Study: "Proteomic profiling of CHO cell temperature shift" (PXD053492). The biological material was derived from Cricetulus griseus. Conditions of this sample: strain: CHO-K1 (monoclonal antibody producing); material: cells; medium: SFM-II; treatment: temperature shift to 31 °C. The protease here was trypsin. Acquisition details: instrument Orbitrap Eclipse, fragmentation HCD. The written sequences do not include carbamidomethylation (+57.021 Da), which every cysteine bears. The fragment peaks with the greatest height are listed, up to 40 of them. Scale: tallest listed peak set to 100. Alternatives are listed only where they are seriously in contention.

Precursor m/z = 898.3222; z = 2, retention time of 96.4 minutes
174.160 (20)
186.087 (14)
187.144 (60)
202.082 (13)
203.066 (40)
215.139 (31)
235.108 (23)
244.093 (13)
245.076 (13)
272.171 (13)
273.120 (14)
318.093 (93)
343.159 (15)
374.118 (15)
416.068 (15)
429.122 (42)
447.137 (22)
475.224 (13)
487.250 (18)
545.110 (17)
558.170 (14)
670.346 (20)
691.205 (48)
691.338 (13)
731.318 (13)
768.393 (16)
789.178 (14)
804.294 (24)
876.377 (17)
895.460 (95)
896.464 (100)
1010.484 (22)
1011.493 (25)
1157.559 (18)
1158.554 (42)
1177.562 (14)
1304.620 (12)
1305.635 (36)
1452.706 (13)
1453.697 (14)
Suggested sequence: TLSNAEDYIDEEDS[+79.9663]D
Confidence in the match: strong, 95%
PTMs: phosphorylation on S14
Share of listed intensity explained: 39%
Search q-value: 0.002
Species: Cricetulus griseus
Ion assignments:
174.160 (20) "unassigned"
186.087 (14) "unassigned"
187.144 (60) "a2"
202.082 (13) "unassigned"
203.066 (40) "y2-H3PO4"
215.139 (31) "b2"
235.108 (23) "unassigned"
244.093 (13) "unassigned"
245.076 (13) "unassigned"
272.171 (13) "unassigned"
273.120 (14) "int. SNA"
318.093 (93) "y3-H3PO4"
343.159 (15) "unassigned"
374.118 (15) "int. DEE"
416.068 (15) "y3"
429.122 (42) "unassigned"
447.137 (22) "y4-H3PO4"
475.224 (13) "unassigned"
487.250 (18) "b5"
545.110 (17) "y4"
558.170 (14) "unassigned"
670.346 (20) "unassigned"
691.205 (48) "y6-H3PO4"
691.338 (13) "unassigned"
731.318 (13) "b7"
768.393 (16) "unassigned"
789.178 (14) "y6"
804.294 (24) "unassigned"
876.377 (17) "b8-H2O"
895.460 (95) "unassigned"
896.464 (100) "unassigned"
1010.484 (22) "unassigned"
1011.493 (25) "unassigned"
1157.559 (18) "unassigned"
1158.554 (42) "unassigned"
1177.562 (14) "unassigned"
1304.620 (12) "unassigned"
1305.635 (36) "unassigned"
1452.706 (13) "unassigned"
1453.697 (14) "unassigned"